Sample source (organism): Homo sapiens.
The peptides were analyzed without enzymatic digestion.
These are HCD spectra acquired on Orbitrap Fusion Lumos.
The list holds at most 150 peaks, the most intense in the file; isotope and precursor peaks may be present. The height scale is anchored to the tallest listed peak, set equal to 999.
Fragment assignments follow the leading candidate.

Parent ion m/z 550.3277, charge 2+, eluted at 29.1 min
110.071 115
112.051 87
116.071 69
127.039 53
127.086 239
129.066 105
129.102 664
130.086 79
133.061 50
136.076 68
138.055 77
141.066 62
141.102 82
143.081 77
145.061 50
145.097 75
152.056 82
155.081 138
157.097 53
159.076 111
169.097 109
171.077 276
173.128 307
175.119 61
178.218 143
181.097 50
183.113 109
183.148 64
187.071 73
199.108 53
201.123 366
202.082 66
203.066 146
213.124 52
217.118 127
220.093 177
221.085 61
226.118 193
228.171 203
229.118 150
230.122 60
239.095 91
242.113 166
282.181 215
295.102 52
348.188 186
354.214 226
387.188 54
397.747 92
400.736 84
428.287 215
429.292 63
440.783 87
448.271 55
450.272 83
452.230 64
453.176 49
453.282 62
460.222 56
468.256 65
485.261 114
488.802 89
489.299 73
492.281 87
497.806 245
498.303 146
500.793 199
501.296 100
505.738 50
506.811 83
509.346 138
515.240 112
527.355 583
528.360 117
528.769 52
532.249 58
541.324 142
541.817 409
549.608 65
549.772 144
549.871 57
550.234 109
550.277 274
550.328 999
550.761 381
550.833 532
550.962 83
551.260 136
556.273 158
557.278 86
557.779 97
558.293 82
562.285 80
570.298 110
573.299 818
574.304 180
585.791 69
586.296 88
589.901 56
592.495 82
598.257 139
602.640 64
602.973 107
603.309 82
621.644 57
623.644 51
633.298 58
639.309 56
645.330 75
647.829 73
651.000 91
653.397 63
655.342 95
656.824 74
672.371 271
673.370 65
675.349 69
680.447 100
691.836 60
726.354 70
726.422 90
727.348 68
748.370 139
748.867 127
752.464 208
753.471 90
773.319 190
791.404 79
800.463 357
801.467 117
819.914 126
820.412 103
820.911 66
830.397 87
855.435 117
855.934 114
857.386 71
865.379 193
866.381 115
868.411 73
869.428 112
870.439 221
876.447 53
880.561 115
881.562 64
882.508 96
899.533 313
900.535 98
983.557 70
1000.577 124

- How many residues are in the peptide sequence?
  10 amino acid residues.

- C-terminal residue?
  S, serine.

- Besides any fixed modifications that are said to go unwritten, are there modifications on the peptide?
  No modifications to list.

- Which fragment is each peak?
  a2 at 173.128, b2-H2O at 183.113, b2 at 201.123, y2-H2O at 202.082, y2-NH3 at 203.066, y2 at 220.093, int PQ at 226.118, int VK at 228.171, b3-H2O at 282.181, y3 at 348.188, int PQK at 354.214, y7²⁺ at 400.736, b4 at 428.287, b4 M+1 at 429.292, b8²⁺ at 440.783, y8²⁺ at 450.272, int KVPQ at 453.282, int PQKN at 468.256, b9-H2O²⁺ at 488.802, y9-NH3²⁺ at 492.281, b9²⁺ at 497.806, y9²⁺ at 500.793, y9²⁺ M+1 at 501.296, b5-H2O at 509.346, b5 at 527.355, b5 M+1 at 528.360, p-H2O²⁺ at 541.324, p-NH3²⁺ at 541.817, p²⁺ at 550.328, p²⁺ M+1 at 550.833, y5-NH3 at 556.273, y5-NH3 M+1 at 557.278, y5 at 573.299, y5 M+1 at 574.304, y6-NH3 at 655.342, y6 at 672.371, y6 M+1 at 673.370, b7 at 752.464, b7 M+1 at 753.471, y7 at 800.463, y7 M+1 at 801.467, b8 at 880.561, b8 M+1 at 881.562, y8-NH3 at 882.508, y8 at 899.533, y8 M+1 at 900.535, y9-NH3 at 983.557, y9 at 1000.577

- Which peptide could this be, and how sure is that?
  VTVKVPQKNS
Confidence: secure

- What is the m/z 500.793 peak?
  You are looking at y9²⁺ at m/z 500.793, which corresponds to the last 9 residues (TVKVPQKNS), charge 2+.

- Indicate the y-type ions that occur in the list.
  y2, y3, y5, y6, y7, y8 and y9.

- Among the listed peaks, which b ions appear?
  b2, b4, b5, b7, b8 and b9.